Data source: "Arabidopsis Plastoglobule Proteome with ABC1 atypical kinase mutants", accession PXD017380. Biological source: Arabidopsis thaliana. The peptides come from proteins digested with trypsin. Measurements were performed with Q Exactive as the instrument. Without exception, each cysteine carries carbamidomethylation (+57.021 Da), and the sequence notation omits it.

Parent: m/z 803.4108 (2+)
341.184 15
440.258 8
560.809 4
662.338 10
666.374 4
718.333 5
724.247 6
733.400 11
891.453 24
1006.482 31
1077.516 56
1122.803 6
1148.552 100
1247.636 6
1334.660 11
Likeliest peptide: ASLSVAADSAATESLGR
P(correct): 90%
Formula: C65H112N20O27 | From protein: Adenylosuccinate synthetase, chloroplastic (PURA, Q96529) | Location: 45-61 | Species: Arabidopsis thaliana | Stretches of unproven order: A1-L3, S9-A11, T12-R17
Ion assignments: y(6) at 662.34, y(9) at 891.45, y(10) at 1006.48, y(11) at 1077.52, y(12) at 1148.55, y(13) at 1247.64, y(14) at 1334.66, b(4)-H2O at 341.18, b(5)-H2O at 440.26